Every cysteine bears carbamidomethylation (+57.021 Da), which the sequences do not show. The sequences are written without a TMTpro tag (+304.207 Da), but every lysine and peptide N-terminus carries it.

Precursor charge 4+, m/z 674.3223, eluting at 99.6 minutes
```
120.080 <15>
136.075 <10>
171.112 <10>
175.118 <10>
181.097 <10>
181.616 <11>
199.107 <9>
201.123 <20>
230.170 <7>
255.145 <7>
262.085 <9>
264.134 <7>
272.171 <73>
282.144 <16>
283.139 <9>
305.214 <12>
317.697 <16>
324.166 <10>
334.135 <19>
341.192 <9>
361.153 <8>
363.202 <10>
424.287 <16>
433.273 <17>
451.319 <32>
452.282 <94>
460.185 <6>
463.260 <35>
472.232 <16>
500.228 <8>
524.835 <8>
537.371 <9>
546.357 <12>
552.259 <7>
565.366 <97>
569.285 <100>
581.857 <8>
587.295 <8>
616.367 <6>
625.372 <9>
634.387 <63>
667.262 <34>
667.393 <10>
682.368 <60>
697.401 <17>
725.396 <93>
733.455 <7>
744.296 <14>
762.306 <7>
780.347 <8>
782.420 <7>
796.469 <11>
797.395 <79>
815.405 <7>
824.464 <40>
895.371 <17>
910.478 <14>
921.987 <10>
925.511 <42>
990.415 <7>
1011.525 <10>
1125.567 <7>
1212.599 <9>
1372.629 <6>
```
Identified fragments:
- y1 +R, 175.118
- y2 +P, 272.171
- y5 +PMS[+79.9663], 667.262
- y5^2, 334.135
- y6 +L, 780.347
- y7 +D, 895.371
- b1 +F, 452.282
- b2 +I, 565.366
- b3 +C, 725.396
- b4 +V, 824.464
- b5 +T, 925.511
- y2-NH3, 255.145
- y3-H3PO4, 341.192
- y4-H3PO4, 472.232
- y5-H3PO4, 569.285
- y6-H3PO4, 682.368
- y7-H3PO4, 797.395
- y8-H3PO4, 910.478
- y9-H3PO4, 1011.525
- y10-H3PO4, 1125.567
- y11-H3PO4, 1212.599
- y12-H3PO4, 1372.629
- a1, 424.287
- a2, 537.371
- a3, 697.401
- a4, 796.469
- internal-TP-CO, 171.112
- internal-TP-H2O, 181.097
- internal-TP, 199.107
- internal-VT, 201.123
- internal-TC, 262.085
- internal-CVT, 361.153
- internal-PTTC, 460.185
- F immonium, 120.080
- whole tag, 305.214
Putative peptide: FICVTPTTCSNTIDLPMS[+79.9663]PR 0.99
Precursor mass error: +0.4 ppm; Matched intensity: 73%; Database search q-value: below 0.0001; Protein: Signal transducer and activator of transcription 3 (STAT3, P40763); Protein positions: 710-729; Order taken from the database: P6-I13, P16-S18

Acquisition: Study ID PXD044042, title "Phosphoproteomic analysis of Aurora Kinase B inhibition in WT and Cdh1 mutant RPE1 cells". The sample analysed here came from Homo sapiens. Sample conditions: strain: RPE1; material: cells; tmt mix: wild type and Cdh1 mutant, barasertib and untreated. The protein sample was treated with trypsin for digestion. Instrument used: Orbitrap Eclipse. Fragmentation used: HCD.